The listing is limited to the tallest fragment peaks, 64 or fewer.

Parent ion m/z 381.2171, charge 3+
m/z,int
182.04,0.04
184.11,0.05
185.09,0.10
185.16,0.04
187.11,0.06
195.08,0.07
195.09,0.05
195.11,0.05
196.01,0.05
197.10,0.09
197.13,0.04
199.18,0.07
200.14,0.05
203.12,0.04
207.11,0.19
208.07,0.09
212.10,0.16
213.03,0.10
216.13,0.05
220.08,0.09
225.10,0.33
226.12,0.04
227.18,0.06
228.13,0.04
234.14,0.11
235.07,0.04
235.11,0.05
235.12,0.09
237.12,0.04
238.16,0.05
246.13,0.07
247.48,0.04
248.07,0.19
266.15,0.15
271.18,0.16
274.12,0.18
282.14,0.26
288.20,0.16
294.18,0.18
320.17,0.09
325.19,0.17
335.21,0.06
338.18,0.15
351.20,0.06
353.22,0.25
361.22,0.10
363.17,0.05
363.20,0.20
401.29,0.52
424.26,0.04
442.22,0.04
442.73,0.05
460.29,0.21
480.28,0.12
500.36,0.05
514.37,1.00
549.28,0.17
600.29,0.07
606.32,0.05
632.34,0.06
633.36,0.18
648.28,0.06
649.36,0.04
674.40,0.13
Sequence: LSHPNIVSFK
Assignment confidence: 0.90
Other possibilities: none
Theoretical neutral mass: 1140.6291 Da; Matched intensity: 12%; Backbone bonds with an ion: 4 of 9; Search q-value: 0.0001; Taxon: Saccharomyces cerevisiae; Observed mass: 1140.629 Da; Order not shown by the fragments: L1-H3, P4-N5, V7-S8, F9-K10
Peak annotations: y2+ = 294.18, y4+ = 480.28, b3+ = 338.18, b5+ = 549.28, y3-H2O+ = 363.20, b3-H2O+ = 320.17

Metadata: Species: Saccharomyces cerevisiae. Sample conditions: material: affinity pull-down eluate. Protease used: trypsin. Spectra from Orbitrap Fusion Lumos. Fragment peaks have been charge-reduced to 1+ wherever their charge could be determined.